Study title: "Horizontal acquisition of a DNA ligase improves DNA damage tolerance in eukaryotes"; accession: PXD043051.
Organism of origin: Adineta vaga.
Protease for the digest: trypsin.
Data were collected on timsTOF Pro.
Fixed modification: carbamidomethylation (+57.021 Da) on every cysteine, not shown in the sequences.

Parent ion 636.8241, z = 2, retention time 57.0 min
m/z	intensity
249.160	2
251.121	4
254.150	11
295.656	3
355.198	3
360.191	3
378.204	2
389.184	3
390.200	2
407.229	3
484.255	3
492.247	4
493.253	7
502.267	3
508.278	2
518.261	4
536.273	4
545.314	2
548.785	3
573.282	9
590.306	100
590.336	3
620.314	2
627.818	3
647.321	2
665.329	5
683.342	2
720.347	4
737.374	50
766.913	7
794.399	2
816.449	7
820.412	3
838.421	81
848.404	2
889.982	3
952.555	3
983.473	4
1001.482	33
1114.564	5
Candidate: GTLYTFPGNFR
Match probability: 99%
Interpreted peaks: 590.306 is y5, 838.421 is y7, 737.374 is y6, 1001.482 is y8, 254.150 is b3-H2O, 573.282 is y5-NH3, 493.253 is y4, 1114.564 is y9, 665.329 is b6-H2O, 720.347 is y6-NH3, 983.473 is y8-H2O, 518.261 is b5-H2O, 536.273 is b5, 548.785 is y9-H2O(2+), 295.656 is y5(2+), 820.412 is y7-H2O, 627.818 is prec-H2O(2+), 360.191 is TLY-H2O internal, 683.342 is b6, 378.204 is TLY internal, 508.278 is a5